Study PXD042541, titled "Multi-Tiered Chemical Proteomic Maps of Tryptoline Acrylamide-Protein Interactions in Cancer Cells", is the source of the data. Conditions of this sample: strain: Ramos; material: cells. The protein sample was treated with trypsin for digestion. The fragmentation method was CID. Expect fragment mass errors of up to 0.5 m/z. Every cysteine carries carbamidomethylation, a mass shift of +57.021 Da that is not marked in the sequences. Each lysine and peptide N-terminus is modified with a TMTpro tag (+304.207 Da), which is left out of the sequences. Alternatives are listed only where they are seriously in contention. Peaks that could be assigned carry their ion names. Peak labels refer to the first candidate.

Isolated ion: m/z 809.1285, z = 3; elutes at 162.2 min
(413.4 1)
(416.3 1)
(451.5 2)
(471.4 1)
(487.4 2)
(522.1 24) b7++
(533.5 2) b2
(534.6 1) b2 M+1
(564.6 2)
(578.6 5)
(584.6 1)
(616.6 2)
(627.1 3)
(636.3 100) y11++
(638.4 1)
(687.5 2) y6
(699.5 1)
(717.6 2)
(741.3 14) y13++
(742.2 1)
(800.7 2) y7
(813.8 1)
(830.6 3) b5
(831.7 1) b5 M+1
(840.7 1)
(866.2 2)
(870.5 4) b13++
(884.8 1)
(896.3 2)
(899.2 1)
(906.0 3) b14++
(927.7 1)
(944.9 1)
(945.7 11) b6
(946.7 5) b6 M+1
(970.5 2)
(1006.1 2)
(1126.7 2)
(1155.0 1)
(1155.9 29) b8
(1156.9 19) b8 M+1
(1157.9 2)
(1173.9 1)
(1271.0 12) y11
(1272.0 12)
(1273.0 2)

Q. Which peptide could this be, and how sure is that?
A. DLPSLDPLPPYILAEAQLR, 99%

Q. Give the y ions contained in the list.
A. y6, y7, y11 and y13.

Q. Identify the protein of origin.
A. Cytoplasmic tRNA 2-thiolation protein 2 (CTU2, Q2VPK5), residues 472 to 490.

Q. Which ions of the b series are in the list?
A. b2, b5, b6, b7, b8, b13 and b14.